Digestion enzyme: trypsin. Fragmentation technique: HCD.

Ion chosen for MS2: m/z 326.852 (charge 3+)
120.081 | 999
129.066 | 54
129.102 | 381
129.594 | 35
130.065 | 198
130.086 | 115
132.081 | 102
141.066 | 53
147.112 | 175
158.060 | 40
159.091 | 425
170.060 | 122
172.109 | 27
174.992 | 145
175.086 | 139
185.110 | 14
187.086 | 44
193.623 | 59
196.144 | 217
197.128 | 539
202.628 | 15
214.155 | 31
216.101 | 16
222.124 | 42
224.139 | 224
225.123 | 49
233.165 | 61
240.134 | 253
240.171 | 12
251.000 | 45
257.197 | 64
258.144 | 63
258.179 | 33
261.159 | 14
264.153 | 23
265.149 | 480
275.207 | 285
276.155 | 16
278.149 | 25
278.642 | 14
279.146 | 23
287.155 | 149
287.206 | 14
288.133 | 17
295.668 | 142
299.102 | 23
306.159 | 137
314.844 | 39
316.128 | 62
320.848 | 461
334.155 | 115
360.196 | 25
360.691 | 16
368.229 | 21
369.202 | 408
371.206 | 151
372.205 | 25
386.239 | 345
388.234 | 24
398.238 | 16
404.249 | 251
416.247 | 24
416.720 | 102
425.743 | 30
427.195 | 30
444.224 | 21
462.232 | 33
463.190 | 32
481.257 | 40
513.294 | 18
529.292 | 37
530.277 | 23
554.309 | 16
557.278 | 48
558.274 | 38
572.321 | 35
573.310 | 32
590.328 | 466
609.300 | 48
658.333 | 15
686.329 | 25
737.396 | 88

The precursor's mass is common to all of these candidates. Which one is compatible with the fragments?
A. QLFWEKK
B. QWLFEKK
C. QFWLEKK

Selected: A, QLFWEKK. Per candidate, the matched b and y ions number 10 for A, 6 for B and 6 for C.

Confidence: high
Peak labels: 147.112 [y1], 275.207 [y2], 404.249 [y3], 202.628 [y3²⁺], 590.328 [y4], 295.668 [y4²⁺], 737.396 [y5], 369.202 [y5²⁺], 425.743 [y6²⁺], 416.720 [b6²⁺], 129.102 [y1-H2O], 130.086 [y1-NH3], 257.197 [y2-H2O], 258.179 [y2-NH3], 129.594 [y2-NH3²⁺], 386.239 [y3-H2O], 193.623 [y3-H2O²⁺], 572.321 [y4-H2O], 287.155 [y4-NH3²⁺], 360.196 [y5-H2O²⁺], 360.691 [y5-NH3²⁺], 224.139 [b2-H2O], 225.123 [b2-NH3], 371.206 [b3-H2O], 558.274 [b4-NH3], 686.329 [b5-H2O], 214.155 [a2], 320.848 [precursor-H2O³⁺], 233.165 [internal-LF-CO], 240.134 [internal-EK-H2O], 258.144 [internal-EK], 261.159 [internal-LF], 288.133 [internal-WE-CO], 306.159 [internal-FW-CO], 316.128 [internal-WE], 334.155 [internal-FW], 444.224 [internal-WEK], 120.081 [immonium F], 159.091 [immonium W]